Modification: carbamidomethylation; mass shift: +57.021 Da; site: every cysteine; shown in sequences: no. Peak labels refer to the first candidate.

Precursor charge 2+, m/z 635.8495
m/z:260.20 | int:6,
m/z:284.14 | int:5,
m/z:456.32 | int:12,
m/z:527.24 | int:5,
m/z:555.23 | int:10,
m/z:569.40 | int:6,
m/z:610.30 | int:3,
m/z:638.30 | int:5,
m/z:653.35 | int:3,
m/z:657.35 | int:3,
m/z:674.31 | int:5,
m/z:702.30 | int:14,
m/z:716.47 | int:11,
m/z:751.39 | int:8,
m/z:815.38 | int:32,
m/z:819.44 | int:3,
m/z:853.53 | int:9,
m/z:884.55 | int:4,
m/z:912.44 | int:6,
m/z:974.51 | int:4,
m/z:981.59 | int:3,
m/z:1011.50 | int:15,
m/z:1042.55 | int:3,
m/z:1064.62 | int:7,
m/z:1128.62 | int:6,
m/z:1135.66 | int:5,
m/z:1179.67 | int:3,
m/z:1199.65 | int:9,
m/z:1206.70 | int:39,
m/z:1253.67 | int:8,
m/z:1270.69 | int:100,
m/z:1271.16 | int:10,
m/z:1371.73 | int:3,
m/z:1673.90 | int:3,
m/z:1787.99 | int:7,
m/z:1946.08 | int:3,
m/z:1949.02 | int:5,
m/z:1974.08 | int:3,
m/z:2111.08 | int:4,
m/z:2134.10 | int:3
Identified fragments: 260.20 y2 +LK | 456.32 y4 +PV | 569.40 y5 +L | 716.47 y6 +F | 853.53 y7 +H | 981.59 y8 +Q | 1128.62 y9 +M[Oxidation] | 1199.65 y10 +A | 555.23 b5 | 702.30 b6 +F | 815.38 b7 +L | 912.44 b8 +P | 1011.50 b9 +V | 1064.62 y9-CH4SO | 1135.66 y10-CH4SO | 638.30 b6-CH4SO | 751.39 b7-CH4SO | 527.24 a5 | 674.31 a6 | 1270.69 prec
Shortlist:
1. AAM[Oxidation]QHFLPVLK (99%)
Mods: oxidation on M3
Explained intensity: 69%
Bond coverage: 9 of 10
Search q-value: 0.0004

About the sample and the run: Species of origin: Mus musculus. Recorded for this sample: treatment: proximity-dependent biotinylation of Lima1 interactors; extract: anti-biotin antibody enrichment of biotinylated peptides. The digest was prepared with trypsin. Instrument for these spectra: timsTOF Pro. Charge deconvolution was applied to those fragments whose charge was readable.